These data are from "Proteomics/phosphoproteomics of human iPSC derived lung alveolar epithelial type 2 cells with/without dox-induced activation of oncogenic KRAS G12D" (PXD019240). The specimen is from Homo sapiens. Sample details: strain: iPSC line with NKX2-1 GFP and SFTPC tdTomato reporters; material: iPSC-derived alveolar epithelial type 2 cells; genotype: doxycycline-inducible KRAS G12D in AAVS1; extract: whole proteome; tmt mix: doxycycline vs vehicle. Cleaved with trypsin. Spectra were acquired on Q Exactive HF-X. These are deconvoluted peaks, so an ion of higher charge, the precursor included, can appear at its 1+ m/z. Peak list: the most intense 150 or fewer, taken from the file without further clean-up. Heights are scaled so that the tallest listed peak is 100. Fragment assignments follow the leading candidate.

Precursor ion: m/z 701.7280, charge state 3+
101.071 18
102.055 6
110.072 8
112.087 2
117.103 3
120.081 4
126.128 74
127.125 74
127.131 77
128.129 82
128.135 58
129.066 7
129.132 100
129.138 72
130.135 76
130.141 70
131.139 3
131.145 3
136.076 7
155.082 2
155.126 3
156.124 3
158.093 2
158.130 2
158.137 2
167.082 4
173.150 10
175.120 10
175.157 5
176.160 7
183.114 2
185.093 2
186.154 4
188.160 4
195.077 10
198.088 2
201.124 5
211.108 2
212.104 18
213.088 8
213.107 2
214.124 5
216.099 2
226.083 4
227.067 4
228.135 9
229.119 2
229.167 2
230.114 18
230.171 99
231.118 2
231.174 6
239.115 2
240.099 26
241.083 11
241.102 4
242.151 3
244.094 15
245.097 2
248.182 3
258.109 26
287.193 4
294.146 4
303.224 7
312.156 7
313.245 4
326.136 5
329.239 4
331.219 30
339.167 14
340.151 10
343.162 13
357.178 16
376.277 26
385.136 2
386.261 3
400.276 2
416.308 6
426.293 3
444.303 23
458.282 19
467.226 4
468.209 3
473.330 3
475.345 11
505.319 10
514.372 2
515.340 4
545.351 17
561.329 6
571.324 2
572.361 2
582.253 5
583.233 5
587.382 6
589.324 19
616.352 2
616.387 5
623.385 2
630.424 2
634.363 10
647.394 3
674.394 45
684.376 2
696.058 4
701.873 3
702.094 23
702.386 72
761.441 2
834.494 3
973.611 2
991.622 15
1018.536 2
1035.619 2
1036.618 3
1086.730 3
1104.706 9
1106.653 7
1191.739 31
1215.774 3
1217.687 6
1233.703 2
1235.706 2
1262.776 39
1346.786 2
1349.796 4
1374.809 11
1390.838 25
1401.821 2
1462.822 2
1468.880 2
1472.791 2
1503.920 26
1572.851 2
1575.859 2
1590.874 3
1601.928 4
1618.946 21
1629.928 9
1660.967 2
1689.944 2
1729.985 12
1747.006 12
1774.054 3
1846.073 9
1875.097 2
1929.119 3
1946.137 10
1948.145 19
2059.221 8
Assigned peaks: 376.277 -> y1 +K(tmt); 505.319 -> y2 +E; 634.363 -> y3 +E; 991.622 -> y4 +K(tmt); 1104.706 -> y5 +L; 1191.739 -> y6 +S; 1262.776 -> y7 +A; 1390.838 -> y8 +Q; 1503.920 -> y9 +L; 1618.946 -> y10 +D; 1747.006 -> y11 +Q; 1846.073 -> y12 +V; 258.109 -> b2 +QE; 357.178 -> b3 +V; 616.352 -> y3-H2O; 973.611 -> y4-H2O; 1601.928 -> y10-NH3; 1729.985 -> y11-NH3; 240.099 -> b2-H2O; 241.083 -> b2-NH3; 339.167 -> b3-H2O; 340.151 -> b3-NH3; 467.226 -> b4-H2O; 468.209 -> b4-NH3; 582.253 -> b5-H2O; 583.233 -> b5-NH3; 101.071 -> a1; 230.114 -> a2; 696.058 -> parent-NH3 3+; 343.162 -> internal VQD; 102.055 -> immonium E; 230.171 -> intact tag; 126.128 -> tag reporter; 127.125 -> tag reporter; 127.131 -> tag reporter; 128.129 -> tag reporter; 128.135 -> tag reporter; 129.132 -> tag reporter; 129.138 -> tag reporter; 130.135 -> tag reporter; 130.141 -> tag reporter; 131.139 -> tag reporter; 131.145 -> tag reporter; 231.118 -> a2 13C; 231.174 -> intact tag 13C; 241.102 -> b2-H2O 13C
Best match: QEVQDLQASLK(tmt)EEK(tmt)
How sure: very high
Close rivals: nothing close
Modifications: a TMT 6/10/11-plex tag on K11 and a TMT 6/10/11-plex tag on K14
Molecular formula: C85[13C]8H157N21[15N]2O31
Precursor error: -0.2 ppm
Share of listed intensity explained: 65%
Bonds covered: 12 of 13
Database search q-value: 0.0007
Protein match: Early endosome antigen 1 (EEA1, Q15075)
Protein positions: 90-103
Neutral mass: 2102.162 Da